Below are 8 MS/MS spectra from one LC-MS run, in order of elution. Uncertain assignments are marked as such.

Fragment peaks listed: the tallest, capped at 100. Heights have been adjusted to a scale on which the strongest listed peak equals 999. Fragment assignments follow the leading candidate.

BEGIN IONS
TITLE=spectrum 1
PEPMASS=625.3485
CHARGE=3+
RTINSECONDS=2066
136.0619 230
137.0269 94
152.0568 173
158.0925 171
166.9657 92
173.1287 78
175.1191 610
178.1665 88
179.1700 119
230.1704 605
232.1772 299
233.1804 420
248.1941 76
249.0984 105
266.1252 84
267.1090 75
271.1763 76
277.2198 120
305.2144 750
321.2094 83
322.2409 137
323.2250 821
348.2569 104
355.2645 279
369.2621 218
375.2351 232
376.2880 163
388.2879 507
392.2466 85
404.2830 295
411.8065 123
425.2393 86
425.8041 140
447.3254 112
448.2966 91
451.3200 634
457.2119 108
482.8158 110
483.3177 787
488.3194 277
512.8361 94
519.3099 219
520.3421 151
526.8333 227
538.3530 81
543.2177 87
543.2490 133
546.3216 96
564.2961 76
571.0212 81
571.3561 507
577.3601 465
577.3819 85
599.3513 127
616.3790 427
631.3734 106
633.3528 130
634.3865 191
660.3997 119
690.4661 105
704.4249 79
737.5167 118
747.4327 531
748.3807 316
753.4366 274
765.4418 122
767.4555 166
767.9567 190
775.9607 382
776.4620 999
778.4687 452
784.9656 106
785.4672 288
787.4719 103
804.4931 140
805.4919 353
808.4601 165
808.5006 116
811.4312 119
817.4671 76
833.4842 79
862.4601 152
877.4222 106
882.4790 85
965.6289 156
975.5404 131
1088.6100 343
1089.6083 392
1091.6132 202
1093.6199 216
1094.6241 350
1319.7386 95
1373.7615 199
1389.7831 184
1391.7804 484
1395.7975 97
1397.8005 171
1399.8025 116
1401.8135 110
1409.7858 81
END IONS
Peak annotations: 451.3200: y1 +K[TMTpro], 737.5167: b1 +[TMTpro]-K[TMTpro], 369.2621: b1^2, 425.8041: b2^2 +L, 965.6289: b3 +D, 483.3177: b3^2, 526.8333: b4^2 +S, 520.3421: y2-H3PO4, 577.3601: y3-H3PO4, 811.4312: y5-H3PO4, 305.2144: cleaved tag
Match: [TMTpro]-K[TMTpro]LDSM[Oxidation]GS[Phospho]K[TMTpro]
P(correct): 90%

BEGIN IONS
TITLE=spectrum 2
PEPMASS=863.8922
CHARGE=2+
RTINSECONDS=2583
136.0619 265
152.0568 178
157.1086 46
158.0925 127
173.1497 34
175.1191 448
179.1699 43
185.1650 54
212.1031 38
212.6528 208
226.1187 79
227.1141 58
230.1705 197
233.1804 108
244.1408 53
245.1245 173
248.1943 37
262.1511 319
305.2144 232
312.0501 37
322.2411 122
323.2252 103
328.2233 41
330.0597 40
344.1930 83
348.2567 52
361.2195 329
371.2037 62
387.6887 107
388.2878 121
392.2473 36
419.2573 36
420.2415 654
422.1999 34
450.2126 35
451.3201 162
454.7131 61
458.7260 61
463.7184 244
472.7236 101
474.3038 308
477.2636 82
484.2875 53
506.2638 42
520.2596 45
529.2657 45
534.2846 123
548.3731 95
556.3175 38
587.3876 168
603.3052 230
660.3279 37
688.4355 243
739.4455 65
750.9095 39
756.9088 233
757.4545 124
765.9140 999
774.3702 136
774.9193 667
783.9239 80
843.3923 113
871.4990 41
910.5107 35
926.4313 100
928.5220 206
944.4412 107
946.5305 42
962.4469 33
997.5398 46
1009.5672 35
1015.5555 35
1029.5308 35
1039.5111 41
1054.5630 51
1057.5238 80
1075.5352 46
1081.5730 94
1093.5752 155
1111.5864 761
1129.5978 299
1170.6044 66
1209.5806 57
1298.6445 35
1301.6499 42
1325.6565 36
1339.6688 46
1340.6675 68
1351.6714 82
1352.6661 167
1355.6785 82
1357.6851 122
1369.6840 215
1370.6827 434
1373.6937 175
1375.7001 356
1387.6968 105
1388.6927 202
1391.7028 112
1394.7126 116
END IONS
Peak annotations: 175.1191: y1 +R, 262.1511: y2 +S, 361.2195: y3 +V, 474.3038: y4 +I, 587.3876: y5 +I, 688.4355: y6 +T, 420.2415: b1 +[TMTpro]-D, 477.2636: b2 +G, 534.2846: b3 +G, 157.1086: y1-H2O, 158.0925: y1-NH3, 244.1408: y2-H2O, 245.1245: y2-NH3, 344.1930: y3-NH3, 757.4545: y7-H3PO4, 871.4990: y8-H3PO4, 928.5220: y9-H3PO4, 603.3052: b4-H3PO4, 660.3279: b5-H3PO4, 774.3702: b6-H3PO4, 392.2473: a1, 328.2233: internal-TII, 305.2144: cleaved tag
Match: [TMTpro]-DGGS[Phospho]GNS[Phospho]TIIVSR
P(correct): 95%

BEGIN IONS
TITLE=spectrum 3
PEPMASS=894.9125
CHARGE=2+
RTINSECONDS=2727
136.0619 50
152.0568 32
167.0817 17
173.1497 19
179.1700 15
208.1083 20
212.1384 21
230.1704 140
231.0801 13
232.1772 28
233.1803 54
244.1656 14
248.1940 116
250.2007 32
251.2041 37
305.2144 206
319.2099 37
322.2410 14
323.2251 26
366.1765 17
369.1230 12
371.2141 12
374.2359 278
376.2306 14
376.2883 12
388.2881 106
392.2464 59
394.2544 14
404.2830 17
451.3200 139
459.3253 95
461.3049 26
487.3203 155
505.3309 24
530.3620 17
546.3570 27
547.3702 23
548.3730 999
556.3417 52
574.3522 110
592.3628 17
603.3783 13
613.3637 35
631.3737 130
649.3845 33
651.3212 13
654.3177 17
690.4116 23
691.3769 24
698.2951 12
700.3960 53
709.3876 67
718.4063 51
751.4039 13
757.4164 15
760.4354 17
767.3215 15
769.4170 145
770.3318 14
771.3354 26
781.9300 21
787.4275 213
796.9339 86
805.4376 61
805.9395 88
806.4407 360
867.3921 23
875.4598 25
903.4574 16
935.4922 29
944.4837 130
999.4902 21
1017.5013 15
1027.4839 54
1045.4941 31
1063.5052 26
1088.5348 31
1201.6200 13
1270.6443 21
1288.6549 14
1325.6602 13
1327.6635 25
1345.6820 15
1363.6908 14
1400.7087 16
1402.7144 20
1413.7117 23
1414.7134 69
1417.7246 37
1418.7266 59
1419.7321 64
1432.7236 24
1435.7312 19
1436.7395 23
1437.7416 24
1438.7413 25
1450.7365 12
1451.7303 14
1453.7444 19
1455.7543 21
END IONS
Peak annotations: 451.3200: y1 +K[+304.2071], 548.3730: y2 +P, 709.3876: y3 +C[+58.0055], 806.4407: y4 +P, 392.2464: b1 +[+304.2071]-S, 505.3309: b2 +L, 592.3628: b3 +S, 649.3845: b4 +G, 530.3620: y2-H2O, 691.3769: y3-H2O, 875.4598: y5-H3PO4, 487.3203: b2-H2O, 574.3522: b3-H2O, 631.3737: b4-H2O, 718.4063: b5-H3PO4, 305.2144: cleaved tag
Match: [+304.2071]-SLSGS[+79.9663]S[+79.9663]PC[+58.0055]PK[+304.2071]
P(correct): 85%

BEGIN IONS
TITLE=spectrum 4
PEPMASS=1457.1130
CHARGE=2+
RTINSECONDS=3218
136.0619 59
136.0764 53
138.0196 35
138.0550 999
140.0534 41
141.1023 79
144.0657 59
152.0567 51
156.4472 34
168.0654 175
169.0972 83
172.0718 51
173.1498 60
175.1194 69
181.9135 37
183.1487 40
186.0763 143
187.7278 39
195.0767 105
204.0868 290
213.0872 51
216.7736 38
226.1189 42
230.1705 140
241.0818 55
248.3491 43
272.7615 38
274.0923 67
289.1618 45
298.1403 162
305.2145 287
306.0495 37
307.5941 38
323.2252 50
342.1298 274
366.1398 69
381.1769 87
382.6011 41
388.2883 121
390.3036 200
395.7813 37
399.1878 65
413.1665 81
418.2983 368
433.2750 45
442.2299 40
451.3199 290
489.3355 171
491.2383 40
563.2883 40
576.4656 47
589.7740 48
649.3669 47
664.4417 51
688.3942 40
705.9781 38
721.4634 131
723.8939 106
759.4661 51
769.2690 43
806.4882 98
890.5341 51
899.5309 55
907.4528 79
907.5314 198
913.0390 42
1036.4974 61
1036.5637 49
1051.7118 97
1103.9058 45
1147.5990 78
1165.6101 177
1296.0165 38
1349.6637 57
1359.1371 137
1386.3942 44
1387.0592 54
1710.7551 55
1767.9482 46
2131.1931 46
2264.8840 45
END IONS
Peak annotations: 451.3199: y1 +K[+304.2071], 664.4417: y3 +GR, 721.4634: y4 +G, 907.5314: y6 +GE, 1036.5637: y7 +E, 1165.6101: y8 +E, 418.2983: b1 +[+304.2071]-I, 489.3355: b2 +A, 1147.5990: y8-H2O, 1349.6637: y10-H3PO4, 390.3036: a1, 305.2145: cleaved tag
Match: [+304.2071]-IAC[+58.0055]EEEFS[+79.9663]DS[+79.9663]DEEGEGGRK[+304.2071]
P(correct): 90%

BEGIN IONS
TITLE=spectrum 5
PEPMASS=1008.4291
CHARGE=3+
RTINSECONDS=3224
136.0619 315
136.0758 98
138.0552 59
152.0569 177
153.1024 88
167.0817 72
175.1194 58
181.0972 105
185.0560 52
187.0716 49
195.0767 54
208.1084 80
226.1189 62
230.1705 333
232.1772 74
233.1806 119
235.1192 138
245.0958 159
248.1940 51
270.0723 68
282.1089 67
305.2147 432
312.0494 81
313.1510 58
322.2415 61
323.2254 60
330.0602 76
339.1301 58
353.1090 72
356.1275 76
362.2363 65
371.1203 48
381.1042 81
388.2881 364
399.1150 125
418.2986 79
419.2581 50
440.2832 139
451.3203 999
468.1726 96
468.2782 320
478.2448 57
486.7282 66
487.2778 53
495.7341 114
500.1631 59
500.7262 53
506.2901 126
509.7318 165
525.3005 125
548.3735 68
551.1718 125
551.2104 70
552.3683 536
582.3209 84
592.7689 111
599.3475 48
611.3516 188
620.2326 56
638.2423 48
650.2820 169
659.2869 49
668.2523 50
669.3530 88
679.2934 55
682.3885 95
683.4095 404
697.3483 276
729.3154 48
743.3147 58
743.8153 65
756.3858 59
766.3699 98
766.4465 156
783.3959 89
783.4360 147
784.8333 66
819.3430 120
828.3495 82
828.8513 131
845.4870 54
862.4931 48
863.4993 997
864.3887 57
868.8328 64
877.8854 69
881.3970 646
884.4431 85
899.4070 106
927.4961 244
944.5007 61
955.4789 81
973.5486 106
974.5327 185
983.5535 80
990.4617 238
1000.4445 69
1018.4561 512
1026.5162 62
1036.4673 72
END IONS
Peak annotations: 451.3203: y1 +K[TMTpro], 552.3683: y2 +T, 683.4095: y3 +M, 927.4961: y5 +PM[Oxidation], 468.2782: b1 +[TMTpro]-Y, 525.3005: b2 +G, 582.3209: b3 +G, 697.3483: b4 +D, 766.4465: y4-CH4SO, 863.4993: y5-CH4SO, 766.3699: b5-H3PO4, 881.3970: b6-H3PO4, 1018.4561: b7-H3PO4, 509.7318: b7-H3PO4^2, 659.2869: b10-H3PO4^2, 440.2832: a1, 669.3530: a4, 136.0758: Imm-Y, 305.2147: cleaved tag
Match: [TMTpro]-YGGDS[Phospho]DHPSDGETS[Phospho]VQPM[Oxidation]MTK[TMTpro]
P(correct): 50%
Not ruled out: [TMTpro]-YGGDS[Phospho]DHPSDGET[Phospho]SVQPM[Oxidation]MTK[TMTpro] [30%]; [TMTpro]-YGGDSDHPS[Phospho]DGETS[Phospho]VQPM[Oxidation]MTK[TMTpro] [10%]; [TMTpro]-YGGDS[Phospho]DHPS[Phospho]DGETSVQPM[Oxidation]MTK[TMTpro] [5%]

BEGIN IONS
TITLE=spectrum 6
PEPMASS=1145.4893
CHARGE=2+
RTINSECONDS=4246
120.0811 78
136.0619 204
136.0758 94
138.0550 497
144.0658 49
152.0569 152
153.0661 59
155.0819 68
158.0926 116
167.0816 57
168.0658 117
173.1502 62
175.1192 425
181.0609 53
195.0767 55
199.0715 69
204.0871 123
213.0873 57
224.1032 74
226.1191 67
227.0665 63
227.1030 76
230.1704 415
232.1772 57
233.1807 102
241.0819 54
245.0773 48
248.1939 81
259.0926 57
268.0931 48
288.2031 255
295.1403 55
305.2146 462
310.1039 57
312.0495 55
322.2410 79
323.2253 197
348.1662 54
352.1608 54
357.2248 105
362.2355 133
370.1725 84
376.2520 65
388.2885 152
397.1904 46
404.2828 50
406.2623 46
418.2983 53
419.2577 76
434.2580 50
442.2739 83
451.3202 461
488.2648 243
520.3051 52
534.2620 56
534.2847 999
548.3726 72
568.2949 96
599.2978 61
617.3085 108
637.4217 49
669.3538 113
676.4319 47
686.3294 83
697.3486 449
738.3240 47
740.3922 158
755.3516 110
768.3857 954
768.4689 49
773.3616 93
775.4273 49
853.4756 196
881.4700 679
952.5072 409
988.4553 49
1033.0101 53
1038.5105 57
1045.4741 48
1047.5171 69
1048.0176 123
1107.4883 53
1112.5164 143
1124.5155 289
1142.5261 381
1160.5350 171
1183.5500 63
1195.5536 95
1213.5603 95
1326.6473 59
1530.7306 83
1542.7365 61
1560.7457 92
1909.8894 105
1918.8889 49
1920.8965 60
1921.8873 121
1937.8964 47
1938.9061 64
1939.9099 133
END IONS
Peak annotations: 175.1192: y1 +R, 288.2031: y2 +L, 362.2355: b1 +[TMTpro]-G, 419.2577: b2 +G, 534.2847: b3 +D, 697.3486: b4 +Y, 768.3857: b5 +A, 881.4700: b6 +L, 952.5072: b7 +A, 158.0926: y1-NH3, 357.2248: y3-H3PO4, 488.2648: y4-H3PO4, 617.3085: y5-H3PO4, 669.3538: a4, 740.3922: a5, 853.4756: a6, 226.1191: internal-APG, 136.0758: Imm-Y, 305.2146: cleaved tag
Match: [TMTpro]-GGDYALAPGS[Phospho]QSSEMS[Phospho]LR
P(correct): 40%
Not ruled out: [TMTpro]-GGDYALAPGSQSS[Phospho]EMS[Phospho]LR [35%]; [TMTpro]-GGDYALAPGSQS[Phospho]SEMS[Phospho]LR [25%]

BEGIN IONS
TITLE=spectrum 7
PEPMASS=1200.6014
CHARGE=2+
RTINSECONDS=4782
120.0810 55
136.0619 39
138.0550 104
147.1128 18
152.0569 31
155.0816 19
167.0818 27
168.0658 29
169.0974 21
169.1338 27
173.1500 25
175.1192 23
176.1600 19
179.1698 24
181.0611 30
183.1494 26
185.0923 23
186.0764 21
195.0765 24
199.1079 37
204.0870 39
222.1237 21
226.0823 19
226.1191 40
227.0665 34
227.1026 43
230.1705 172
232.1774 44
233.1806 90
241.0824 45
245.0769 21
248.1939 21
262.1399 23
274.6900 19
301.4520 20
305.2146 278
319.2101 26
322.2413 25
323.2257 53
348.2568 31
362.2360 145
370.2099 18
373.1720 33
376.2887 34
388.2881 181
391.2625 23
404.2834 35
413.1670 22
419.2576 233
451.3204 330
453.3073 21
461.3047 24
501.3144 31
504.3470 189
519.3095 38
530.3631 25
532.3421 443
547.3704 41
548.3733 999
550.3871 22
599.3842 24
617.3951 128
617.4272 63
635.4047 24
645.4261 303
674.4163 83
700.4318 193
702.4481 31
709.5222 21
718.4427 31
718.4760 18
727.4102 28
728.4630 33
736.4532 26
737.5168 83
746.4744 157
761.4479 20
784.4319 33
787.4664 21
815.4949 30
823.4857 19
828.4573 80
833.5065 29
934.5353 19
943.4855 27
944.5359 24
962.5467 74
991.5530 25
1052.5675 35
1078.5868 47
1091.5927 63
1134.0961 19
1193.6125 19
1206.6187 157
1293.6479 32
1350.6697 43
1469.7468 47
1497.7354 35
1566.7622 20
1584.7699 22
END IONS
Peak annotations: 451.3204: y1 +K[TMTpro], 548.3733: y2 +P, 635.4047: y3 +S, 736.4532: y4 +T, 362.2360: b1 +[TMTpro]-G, 419.2576: b2 +G, 532.3421: b3 +L, 645.4261: b4 +L, 746.4744: b5 +T, 833.5065: b6 +S, 962.5467: b7 +E, 1091.5927: b8 +E, 1206.6187: b9 +D, 1293.6479: b10 +S, 1350.6697: b11 +G, 1497.7354: b12 +F, 530.3631: y2-H2O, 617.3951: y3-H2O, 718.4427: y4-H2O, 728.4630: b5-H2O, 815.4949: b6-H2O, 944.5359: b7-H2O, 1566.7622: b13-H3PO4, 391.2625: a2, 504.3470: a3, 617.4272: a4, 718.4760: a5, 1469.7468: a12, 167.0818: internal-SP-H2O, 185.0923: internal-SP, 227.0665: internal-ED-H2O, 245.0769: internal-ED, 120.0810: Imm-F, 305.2146: cleaved tag
Match: [TMTpro]-GGLLTSEEDSGFS[Phospho]TSPK[TMTpro]
P(correct): 50%
Not ruled out: [TMTpro]-GGLLTSEEDSGFSTS[Phospho]PK[TMTpro] [40%]; [TMTpro]-GGLLTSEEDSGFST[Phospho]SPK[TMTpro] [5%]

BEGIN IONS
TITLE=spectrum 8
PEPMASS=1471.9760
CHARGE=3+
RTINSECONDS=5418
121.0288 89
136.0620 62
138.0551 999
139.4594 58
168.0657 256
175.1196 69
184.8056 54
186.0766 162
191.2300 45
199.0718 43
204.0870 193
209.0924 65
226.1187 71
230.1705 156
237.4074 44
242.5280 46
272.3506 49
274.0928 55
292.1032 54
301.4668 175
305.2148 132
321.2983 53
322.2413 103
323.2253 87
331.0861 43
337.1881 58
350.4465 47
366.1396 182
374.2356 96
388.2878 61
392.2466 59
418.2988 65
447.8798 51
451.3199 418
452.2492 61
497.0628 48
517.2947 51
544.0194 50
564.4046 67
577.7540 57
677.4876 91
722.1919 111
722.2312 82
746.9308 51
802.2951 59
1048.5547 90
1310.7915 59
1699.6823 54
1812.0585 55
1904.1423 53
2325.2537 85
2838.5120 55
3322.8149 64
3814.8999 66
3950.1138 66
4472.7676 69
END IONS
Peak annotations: nothing assigned
Match: no confident match

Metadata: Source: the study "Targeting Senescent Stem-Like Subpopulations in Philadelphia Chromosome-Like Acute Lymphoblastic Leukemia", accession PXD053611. The analysed material came from Mus musculus. Sample details: run type: fraction series; material: leukemia cells from xenograft; health: CRLF2-rearranged Ph-like B-cell acute lymphoblastic leukemia; treatment: ruxolitinib in vivo; extract: TiO2 phosphopeptide enrichment; mixed channels: ruxolitinib 0, 3, 7, 28, 56 days in two xenograft models; fraction: 9. The digestion used trypsin. Instrument: Q Exactive HF, HCD.